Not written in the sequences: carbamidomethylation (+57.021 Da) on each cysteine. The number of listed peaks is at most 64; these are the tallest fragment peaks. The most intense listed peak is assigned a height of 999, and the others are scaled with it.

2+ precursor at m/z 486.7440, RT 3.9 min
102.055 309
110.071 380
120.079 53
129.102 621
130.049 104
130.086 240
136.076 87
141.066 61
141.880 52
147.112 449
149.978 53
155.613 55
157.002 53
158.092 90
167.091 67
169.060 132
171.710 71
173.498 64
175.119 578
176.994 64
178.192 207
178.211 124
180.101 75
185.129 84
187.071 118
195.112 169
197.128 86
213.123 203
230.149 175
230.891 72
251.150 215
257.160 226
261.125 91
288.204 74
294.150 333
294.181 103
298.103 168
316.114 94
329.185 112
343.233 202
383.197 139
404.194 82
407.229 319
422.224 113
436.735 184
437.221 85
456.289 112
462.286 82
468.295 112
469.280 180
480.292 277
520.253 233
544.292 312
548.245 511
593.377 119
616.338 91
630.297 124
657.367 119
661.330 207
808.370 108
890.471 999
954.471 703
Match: EGEIHLM[+15.9949]K 99%
Monoisotopic mass: 971.4746 Da
Precursor mass error: -1.2 ppm
Share of listed intensity explained: 46%
Cleavages seen: 7 of 7
Stretches of unproven order: none
Marked peaks:
* 102.055 = a1
* 110.071 = imm(H)
* 129.102 = y1-H2O
* 130.086 = y1-NH3
* 147.112 = y1
* 169.060 = b2-H2O
* 187.071 = b2
* 230.149 = y2-CH4SO
* 294.150 = y2
* 298.103 = b3-H2O
* 316.114 = b3
* 329.185 = y5++
* 343.233 = y3-CH4SO
* 407.229 = y3
* 422.224 = y7++
* 480.292 = y4-CH4SO
* 544.292 = y4
* 548.245 = b5-H2O
* 593.377 = y5-CH4SO
* 657.367 = y5
* 661.330 = b6-H2O
* 808.370 = b7-H2O

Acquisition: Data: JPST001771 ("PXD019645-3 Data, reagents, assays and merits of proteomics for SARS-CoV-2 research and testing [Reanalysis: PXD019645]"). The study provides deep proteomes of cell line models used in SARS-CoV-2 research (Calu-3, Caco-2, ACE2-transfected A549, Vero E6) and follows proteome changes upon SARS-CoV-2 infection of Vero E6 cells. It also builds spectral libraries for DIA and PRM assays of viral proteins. Experimental condition: material: cells. The proteins were cleaved with trypsin. The spectra were recorded on Orbitrap Fusion Lumos.